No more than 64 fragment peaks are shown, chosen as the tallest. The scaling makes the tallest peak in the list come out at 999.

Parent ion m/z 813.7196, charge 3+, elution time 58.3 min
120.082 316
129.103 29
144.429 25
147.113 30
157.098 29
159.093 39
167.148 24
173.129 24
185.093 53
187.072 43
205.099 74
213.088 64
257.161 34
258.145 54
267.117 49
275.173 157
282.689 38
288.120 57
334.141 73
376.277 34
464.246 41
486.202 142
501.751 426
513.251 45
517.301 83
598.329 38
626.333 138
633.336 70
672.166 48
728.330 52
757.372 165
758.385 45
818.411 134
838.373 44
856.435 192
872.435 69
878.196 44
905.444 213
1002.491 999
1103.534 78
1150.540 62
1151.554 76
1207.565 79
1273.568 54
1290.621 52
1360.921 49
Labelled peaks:
m/z 147.113: y1
m/z 275.173: y2
m/z 517.301: y4
m/z 818.411: y6
m/z 905.444: y7
m/z 1002.491: y8
m/z 501.751: y8²⁺
m/z 1103.534: y9
m/z 513.251: b4
m/z 626.333: b5
m/z 757.372: b6
m/z 856.435: b7
m/z 1150.540: b9
m/z 1207.565: b10
m/z 129.103: y1-H2O
m/z 257.161: y2-H2O
m/z 258.145: y2-NH3
m/z 157.098: int PS-CO
m/z 185.093: int PS
m/z 187.072: int GE
m/z 205.099: int FG
m/z 288.120: int GET
m/z 334.141: int FGE
m/z 486.202: int PSWD
m/z 728.330: int PSWDLE
m/z 120.082: imm F
m/z 159.093: imm W
Sequence: FIDHLMVM[Oxidation]FGETPSWDLEQK (0.98)
Elemental formula: C111H163N25O33S2; Intensity explained: 81%; Backbone bonds with an ion: 13 of 19

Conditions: The sample was sourced from Homo sapiens. The proteins had been digested by trypsin. Ion dissociation was performed by HCD.